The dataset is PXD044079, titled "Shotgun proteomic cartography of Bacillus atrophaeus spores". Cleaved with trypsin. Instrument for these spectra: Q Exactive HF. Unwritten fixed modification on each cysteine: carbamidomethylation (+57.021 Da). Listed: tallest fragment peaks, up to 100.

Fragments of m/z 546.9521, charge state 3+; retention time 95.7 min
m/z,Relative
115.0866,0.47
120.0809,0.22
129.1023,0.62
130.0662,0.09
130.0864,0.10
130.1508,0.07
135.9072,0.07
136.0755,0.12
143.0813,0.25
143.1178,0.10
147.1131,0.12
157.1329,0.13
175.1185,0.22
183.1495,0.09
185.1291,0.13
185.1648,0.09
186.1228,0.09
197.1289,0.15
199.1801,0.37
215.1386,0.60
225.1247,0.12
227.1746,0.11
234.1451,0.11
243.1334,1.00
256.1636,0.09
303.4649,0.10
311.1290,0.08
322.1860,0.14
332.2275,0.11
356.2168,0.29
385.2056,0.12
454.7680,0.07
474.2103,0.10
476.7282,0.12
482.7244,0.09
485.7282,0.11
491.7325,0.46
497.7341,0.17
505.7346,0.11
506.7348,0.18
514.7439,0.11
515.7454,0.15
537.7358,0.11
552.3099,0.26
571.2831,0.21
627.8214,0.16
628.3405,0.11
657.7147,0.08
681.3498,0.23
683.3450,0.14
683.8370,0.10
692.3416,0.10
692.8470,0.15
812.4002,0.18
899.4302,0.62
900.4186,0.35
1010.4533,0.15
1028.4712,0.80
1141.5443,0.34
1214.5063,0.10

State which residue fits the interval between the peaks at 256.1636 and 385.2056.
gap=129.0420; residue=glutamate (E); residue mass=129.0426

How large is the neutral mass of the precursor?
1637.834 Da, calculated as (m/z − 1.00728) × 3.

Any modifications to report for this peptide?
No, there is none to report.

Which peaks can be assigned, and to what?
  1028.47 y(9)
  899.43 y(8)
  129.10 y(1)-18
  115.09 a(2)
  1141.54 y(10)
  356.22 internal-IEL
  552.31 y(5)
  143.08 b(2)
  681.35 y(6)
  571.28 y(10)^2
  812.40 y(7)
  627.82 y(11)^2
  1010.45 y(9)-18
  692.85 y(12)^2 iso1
  683.35 y(12)-18^2
  136.08 imm Y
  147.11 y(1)
  385.21 b(4)
  332.23 y(3)
  514.74 y(9)^2
  505.73 y(9)-18^2
  692.34 y(12)^2
  683.84 y(12)-17^2
  130.09 y(1)-17
  256.16 b(3)

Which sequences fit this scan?
AAIELIESMEGYGKK (near certain)

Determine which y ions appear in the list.
y1, y3, y5, y6, y7, y8, y9, y10, y11 and y12.

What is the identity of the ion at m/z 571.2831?
The ion observed at m/z 571.2831 is y(10)^2. It represents the last 10 residues (IESMEGYGKK), charge 2+.

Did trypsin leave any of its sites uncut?
Yes, 1; the enzyme did not cut after K14.

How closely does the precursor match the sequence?
That is an error of +0.6 ppm, since the calculated m/z is 546.9518.